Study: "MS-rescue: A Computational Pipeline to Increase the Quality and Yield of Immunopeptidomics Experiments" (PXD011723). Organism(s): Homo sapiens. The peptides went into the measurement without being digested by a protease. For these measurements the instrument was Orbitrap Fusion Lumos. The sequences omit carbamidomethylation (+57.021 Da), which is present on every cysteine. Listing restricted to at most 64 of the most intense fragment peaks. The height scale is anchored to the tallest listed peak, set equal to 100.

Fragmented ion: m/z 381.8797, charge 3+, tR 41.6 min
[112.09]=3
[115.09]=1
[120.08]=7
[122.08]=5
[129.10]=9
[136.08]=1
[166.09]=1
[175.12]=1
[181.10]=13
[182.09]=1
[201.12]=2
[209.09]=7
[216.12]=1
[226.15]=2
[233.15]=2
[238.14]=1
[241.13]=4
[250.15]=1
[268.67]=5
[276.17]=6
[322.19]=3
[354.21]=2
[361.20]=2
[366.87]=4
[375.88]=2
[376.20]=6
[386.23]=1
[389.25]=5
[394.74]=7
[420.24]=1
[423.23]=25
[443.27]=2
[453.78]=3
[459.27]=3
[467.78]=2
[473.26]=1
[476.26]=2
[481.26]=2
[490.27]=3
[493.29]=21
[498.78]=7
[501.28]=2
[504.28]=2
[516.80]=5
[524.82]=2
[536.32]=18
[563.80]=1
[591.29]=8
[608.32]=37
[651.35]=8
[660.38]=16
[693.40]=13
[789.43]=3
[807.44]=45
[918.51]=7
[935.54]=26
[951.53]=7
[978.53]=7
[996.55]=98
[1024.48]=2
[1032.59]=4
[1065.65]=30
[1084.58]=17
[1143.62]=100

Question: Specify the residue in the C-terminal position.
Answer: Phenylalanine, F.

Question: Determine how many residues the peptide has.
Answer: Number of residues: 9.

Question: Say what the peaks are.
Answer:
ion	m/z
Imm-R-NH3	112.09
Imm-F	120.08
y1	166.09
a2	181.10
b2	209.09
int(PK)	226.15
b4-H2O(2+)	238.14
y2	322.19
b6(2+)	361.20
precursor-H2O(3+)	375.88
precursor-NH3(3+)	376.20
y3	423.23
y7-H2O(2+)	459.27
b4-NH3	476.26
b8-NH3(2+)	481.26
b4	493.29
y8(2+)	516.80
y4	536.32
b5-NH3	591.29
b5	608.32
y5	651.35
y6-H2O	789.43
y6	807.44
y7-NH3	918.51
y7	935.54
y8	1032.59
precursor	1143.62

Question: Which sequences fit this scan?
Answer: {"[-17.0265]-QPKRDLTRF": 0.99}

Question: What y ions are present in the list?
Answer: y1, y2, y3, y4, y5, y6, y7 and y8.

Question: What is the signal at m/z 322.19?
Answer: mz=322.19; ion=y2; description=the last 2 residues (RF), charge 1+

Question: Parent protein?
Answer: Large ribosomal subunit protein eL8 (RPL7A, P62424), residues 46 to 54.